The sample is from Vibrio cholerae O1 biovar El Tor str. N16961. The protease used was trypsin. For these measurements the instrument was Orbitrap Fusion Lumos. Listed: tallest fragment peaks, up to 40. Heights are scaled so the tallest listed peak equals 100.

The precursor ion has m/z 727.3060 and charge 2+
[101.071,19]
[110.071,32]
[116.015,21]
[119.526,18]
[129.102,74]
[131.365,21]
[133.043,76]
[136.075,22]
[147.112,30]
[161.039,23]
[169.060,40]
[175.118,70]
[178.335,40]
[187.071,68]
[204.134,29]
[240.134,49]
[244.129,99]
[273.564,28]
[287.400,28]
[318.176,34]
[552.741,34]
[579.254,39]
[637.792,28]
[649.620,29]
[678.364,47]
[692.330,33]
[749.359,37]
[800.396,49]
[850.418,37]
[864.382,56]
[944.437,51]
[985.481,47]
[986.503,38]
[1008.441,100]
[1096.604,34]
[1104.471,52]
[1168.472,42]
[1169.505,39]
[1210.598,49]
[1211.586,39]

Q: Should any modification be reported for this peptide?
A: Yes; carbamidomethylation on C4 and oxidation on M11.

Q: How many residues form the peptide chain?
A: Number of residues: 14.

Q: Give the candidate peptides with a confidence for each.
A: EGVC(cam)GSDGLNM(ox)NGK (0.99)

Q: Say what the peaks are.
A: 147.11: y1+; 204.13: y2+; 318.18: y3+; 579.25: y5+; 692.33: y6+; 749.36: y7+; 864.38: y8+; 1008.44: y10+; 1168.47: y11+; 187.07: b2+; 129.10: y1-H2O+; 944.44: y10-CH4SO+; 1104.47: y11-CH4SO+; 169.06: b2-H2O+; 133.04: immonium C(cam)